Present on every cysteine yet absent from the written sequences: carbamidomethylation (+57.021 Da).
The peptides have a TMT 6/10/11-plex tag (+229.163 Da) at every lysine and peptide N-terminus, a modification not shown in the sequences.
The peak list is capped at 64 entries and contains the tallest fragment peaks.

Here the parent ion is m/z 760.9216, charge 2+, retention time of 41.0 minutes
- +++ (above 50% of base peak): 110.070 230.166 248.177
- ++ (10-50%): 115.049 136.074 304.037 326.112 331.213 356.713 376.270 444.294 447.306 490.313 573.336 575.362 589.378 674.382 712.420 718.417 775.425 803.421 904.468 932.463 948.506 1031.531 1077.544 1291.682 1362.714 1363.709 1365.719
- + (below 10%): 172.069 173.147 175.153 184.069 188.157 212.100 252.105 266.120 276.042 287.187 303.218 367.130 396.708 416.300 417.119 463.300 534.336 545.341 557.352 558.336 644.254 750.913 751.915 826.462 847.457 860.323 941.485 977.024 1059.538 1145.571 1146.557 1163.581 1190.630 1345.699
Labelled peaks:
* 230.166 = intact tag
* 303.218 = a1+
* 331.213 = b1+
* 376.270 = y1+
* 416.300 = a2+
* 444.294 = b2+
* 490.313 = y2+
* 545.341 = a3+
* 573.336 = b3+
* 589.378 = y3+
* 674.382 = b4+
* 718.417 = y4+
* 751.915 = p-H2O++
* 775.425 = a5+
* 803.421 = b5+
* 847.457 = y5+
* 904.468 = a6+
* 932.463 = b6+
* 948.506 = y6+
* 1031.531 = b7+
* 1059.538 = y7-H2O+
* 1077.544 = y7+
* 1145.571 = b8+
* 1190.630 = y8+
Sequence: TIETEEVNK - 0.99
Precursor mass error: -14.0 ppm
Cleavages seen: 8 of 8
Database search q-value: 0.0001
Observed mass: 1519.829 Da
Residues whose order the peaks leave open: none

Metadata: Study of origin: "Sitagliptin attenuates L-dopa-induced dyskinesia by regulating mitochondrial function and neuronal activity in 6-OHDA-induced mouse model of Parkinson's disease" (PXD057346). Sampled organism(s): Mus musculus. Experimental condition: run type: fraction series; material: striatum; mixed conditions: vehicle + L-dopa and sitagliptin + L-dopa; fraction: fraction 01. Peptides were produced with trypsin as the protease. The measurements used Orbitrap Exploris 240 as the mass spectrometer and HCD for fragmentation.